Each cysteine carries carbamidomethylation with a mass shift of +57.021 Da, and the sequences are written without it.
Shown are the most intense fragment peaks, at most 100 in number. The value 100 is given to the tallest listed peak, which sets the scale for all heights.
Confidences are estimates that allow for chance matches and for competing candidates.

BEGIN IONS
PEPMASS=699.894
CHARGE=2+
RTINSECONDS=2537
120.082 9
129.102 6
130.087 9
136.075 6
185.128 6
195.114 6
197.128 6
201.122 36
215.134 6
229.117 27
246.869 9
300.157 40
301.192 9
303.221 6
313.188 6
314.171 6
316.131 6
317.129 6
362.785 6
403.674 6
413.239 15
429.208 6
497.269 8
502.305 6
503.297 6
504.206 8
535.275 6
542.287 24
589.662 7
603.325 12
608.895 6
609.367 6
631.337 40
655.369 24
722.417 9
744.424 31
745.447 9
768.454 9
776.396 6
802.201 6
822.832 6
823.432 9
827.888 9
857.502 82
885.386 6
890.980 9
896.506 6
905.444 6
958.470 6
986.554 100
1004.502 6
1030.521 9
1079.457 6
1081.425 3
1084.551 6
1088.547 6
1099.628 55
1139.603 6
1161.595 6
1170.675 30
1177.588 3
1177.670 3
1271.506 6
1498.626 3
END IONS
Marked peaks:
502.31 → y5
631.34 → y6 +E
744.42 → y7 +I
857.50 → y8 +L
986.55 → y9 +E
1099.63 → y10 +L
1170.68 → y11 +A
229.12 → b2 +DL
300.16 → b3 +A
413.24 → b4 +L
542.29 → b5 +E
655.37 → b6 +L
768.45 → b7 +I
129.10 → y1-H2O
130.09 → y1-NH3
201.12 → a2
185.13 → int. LA
314.17 → int. ALE
Candidate: DLALELIENGLAK (almost certain, 99%)
Chemical formula: C62H107N15O21
Theoretical neutral mass: 1397.7766 Da
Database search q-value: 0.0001
Residues the ladder does not order: D1-L2, N9-K13

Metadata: Organism(s): Actinidia chinensis. Conditions of this sample: material: extracellular vesicles from pollen; treatment: germinated pollen; medium: germination medium (10% sucrose, boric acid, calcium nitrate). Digestion enzyme: trypsin. The mass spectrometer was TripleTOF 6600.